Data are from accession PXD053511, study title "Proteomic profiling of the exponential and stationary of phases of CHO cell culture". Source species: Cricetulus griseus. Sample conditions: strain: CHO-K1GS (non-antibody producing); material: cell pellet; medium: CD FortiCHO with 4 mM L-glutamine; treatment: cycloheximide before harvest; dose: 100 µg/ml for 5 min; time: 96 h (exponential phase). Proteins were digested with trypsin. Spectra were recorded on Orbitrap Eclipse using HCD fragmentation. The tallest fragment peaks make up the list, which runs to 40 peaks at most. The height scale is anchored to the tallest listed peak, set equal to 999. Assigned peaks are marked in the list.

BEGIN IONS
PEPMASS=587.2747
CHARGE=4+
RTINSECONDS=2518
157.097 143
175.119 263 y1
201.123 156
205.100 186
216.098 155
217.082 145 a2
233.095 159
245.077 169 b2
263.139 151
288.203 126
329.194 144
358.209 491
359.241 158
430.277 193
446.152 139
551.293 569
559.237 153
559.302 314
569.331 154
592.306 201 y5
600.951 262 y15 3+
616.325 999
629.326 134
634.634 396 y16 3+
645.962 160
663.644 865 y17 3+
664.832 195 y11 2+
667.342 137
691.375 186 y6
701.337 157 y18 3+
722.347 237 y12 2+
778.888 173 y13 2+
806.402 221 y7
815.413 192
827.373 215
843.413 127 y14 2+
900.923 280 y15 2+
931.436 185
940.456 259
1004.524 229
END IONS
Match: EDLSTDELDKEQHDVTNTTR (prob. 99%)
Mods: none; Error: +3.3 ppm; Bond coverage: 12 of 19; Protein's organism: Cricetulus griseus